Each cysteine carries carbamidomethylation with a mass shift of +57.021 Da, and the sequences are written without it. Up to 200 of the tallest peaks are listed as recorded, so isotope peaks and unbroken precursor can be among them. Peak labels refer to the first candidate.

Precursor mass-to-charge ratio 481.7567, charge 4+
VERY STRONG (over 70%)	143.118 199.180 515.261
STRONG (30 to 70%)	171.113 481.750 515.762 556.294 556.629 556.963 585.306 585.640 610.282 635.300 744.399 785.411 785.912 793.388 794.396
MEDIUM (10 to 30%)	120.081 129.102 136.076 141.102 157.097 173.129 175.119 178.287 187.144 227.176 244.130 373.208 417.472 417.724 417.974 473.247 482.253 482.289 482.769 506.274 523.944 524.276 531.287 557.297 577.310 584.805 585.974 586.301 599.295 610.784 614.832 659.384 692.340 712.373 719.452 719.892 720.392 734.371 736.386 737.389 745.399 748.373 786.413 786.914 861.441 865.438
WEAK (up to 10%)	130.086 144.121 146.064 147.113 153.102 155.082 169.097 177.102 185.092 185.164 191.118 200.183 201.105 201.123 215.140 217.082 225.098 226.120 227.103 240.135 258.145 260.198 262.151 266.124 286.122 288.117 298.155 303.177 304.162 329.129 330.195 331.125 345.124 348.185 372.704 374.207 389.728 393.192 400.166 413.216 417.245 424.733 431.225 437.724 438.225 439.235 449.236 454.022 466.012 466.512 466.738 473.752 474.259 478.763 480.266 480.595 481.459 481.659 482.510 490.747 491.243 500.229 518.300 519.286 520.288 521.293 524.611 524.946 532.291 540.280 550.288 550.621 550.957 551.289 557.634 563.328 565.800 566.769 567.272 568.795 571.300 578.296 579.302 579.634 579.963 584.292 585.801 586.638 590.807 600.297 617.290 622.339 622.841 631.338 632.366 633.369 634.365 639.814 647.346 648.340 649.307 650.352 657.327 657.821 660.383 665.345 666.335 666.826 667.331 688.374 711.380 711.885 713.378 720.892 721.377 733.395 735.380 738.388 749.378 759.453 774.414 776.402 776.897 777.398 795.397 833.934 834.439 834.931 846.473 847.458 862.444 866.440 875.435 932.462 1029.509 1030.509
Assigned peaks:
mz,ion
143.118,a2
556.294,y14^3
785.411,y13^2
556.629,y14^3 isotope
585.306,y15^3
785.912,y13^2 isotope
556.963,y14^3 2nd isotope
585.640,y15^3 isotope
171.113,b2
719.892,y12^2
175.119,y1
786.413,y13^2 2nd isotope
720.392,y12^2 isotope
531.287,y4
585.974,y15^3 2nd isotope
523.944,y13^3
524.276,y13^3 isotope
417.472,y14^4
417.724,y14^4 isotope
557.297,y14^3 3rd isotope
417.974,y14^4 2nd isotope
659.384,y5
786.914,y13^2 3rd isotope
861.441,y7
417.245,y3
258.145,b3
524.611,y13^3 2nd isotope
720.892,y12^2 2nd isotope
144.121,a2 isotope
777.398,y13-17^2 isotope
711.380,y12-17^2
834.439,y14^2 isotope
776.897,y13-17^2
478.763,y8-18^2
833.934,y14^2
153.102,b2-18
711.885,y12-17^2 isotope
532.291,y4 isotope
774.414,y6
431.225,y7^2
304.162,y2
660.383,y5 isotope
466.738,b9-18^2
330.195,y5^2
240.135,b3-18
524.946,y13^3 3rd isotope
776.402,y13-18^2
862.444,y7 isotope
Ranking:
  GISPMNRPPLSDKNIER - 99%
Calculated mass: 1922.9996 Da; Precursor mass error: -1.0 ppm; Bond coverage: 11 of 16; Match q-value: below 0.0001; From protein: UAP56-interacting factor (Fyttd1, Q91Z49); Order taken from the database: G1-I2, N6-L10

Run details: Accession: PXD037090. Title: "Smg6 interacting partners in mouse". Species of origin: Mus musculus. Recorded for this sample: material: chromatoid body from testis; genotype: control (Smg6 floxed, Ngn3-Cre negative); extract: DDX4 immunoprecipitation (chromatoid body isolation). Protease: trypsin. MS2 spectra: HCD, acquired on LTQ Orbitrap Elite.